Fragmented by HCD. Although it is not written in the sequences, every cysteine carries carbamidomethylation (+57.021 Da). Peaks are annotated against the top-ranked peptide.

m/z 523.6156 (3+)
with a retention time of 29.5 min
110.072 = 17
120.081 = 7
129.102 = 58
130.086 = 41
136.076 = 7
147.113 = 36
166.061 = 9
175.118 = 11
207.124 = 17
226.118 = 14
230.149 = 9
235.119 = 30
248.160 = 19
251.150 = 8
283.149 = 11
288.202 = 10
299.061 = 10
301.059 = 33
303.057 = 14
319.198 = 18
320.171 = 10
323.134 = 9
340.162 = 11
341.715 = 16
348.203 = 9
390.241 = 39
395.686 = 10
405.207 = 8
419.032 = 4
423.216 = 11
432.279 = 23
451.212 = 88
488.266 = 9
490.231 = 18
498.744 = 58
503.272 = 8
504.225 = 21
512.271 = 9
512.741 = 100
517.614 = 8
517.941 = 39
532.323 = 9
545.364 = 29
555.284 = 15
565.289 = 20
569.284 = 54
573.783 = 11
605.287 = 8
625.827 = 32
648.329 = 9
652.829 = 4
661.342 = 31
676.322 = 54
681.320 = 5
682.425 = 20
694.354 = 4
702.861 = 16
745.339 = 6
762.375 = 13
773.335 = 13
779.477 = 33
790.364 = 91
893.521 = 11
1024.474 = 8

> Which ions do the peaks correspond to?
147.113  y1
248.160  y2
319.198  y3
432.279  y4
545.364  y5
682.425  y6
341.715  y6²⁺
779.477  y7
390.241  y7²⁺
893.521  y8
320.171  b2
451.212  b3
676.322  b5
790.364  b6
395.686  b6²⁺
1024.474  b8
512.741  b8²⁺
569.284  b9²⁺
625.827  b10²⁺
661.342  b11²⁺
129.102  y1-H2O
130.086  y1-NH3
230.149  y2-H2O
773.335  b6-NH3
504.225  b8-NH3²⁺
652.829  b11-NH3²⁺
702.861  b12-H2O²⁺
423.216  a3
648.329  a5
762.375  a6
517.614  precursor-H2O³⁺
517.941  precursor-NH3³⁺
207.124  internal PH-CO
226.118  internal PQ
235.119  internal PH
251.150  internal HI
340.162  internal PQN
348.203  internal PHI
532.323  internal PHIIA
110.072  immonium H
136.076  immonium Y

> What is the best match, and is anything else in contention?
- RYMPQNPHIIATK	0.99

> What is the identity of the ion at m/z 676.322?
Ion b5 is the peak at m/z 676.322: the first 5 residues (RYMPQ), charge 1+.